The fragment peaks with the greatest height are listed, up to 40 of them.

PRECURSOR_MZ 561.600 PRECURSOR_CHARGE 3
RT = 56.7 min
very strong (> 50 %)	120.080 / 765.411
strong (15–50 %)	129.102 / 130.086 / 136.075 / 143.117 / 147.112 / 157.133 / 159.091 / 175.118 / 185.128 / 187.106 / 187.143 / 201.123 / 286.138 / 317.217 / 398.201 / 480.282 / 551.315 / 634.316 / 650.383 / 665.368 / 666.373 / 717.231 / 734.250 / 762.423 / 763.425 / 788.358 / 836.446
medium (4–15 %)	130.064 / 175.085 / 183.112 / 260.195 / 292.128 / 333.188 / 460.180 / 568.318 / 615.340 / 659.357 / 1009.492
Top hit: WGESC[Carbamidomethyl]NLADVAYGIK
Assignment confidence: 99%
PTMs: carbamidomethylation on C5
Monoisotopic mass: 1681.7770 Da
Intensity explained: 55%
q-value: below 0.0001
Residues the ladder does not order: W1-S4, C5-N6
Annotated peaks: 129.102 (y1-H2O), 130.086 (y1-NH3), 136.075 (Y immonium), 147.112 (y1), 157.133 (int(LA-CO)), 159.091 (W immonium), 185.128 (int(LA)), 260.195 (y2), 286.138 (int(ADV)), 292.128 (int(AYG)), 317.217 (y3), 460.180 (b4), 480.282 (y4), 551.315 (y5), 650.383 (y6), 717.231 (b6-NH3), 734.250 (b6), 765.411 (y7), 836.446 (y8)

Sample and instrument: Sample source (organism): Phaeodactylum tricornutum. Experimental condition: material: cells. The proteins underwent trypsin digestion. The data come from Q Exactive Plus.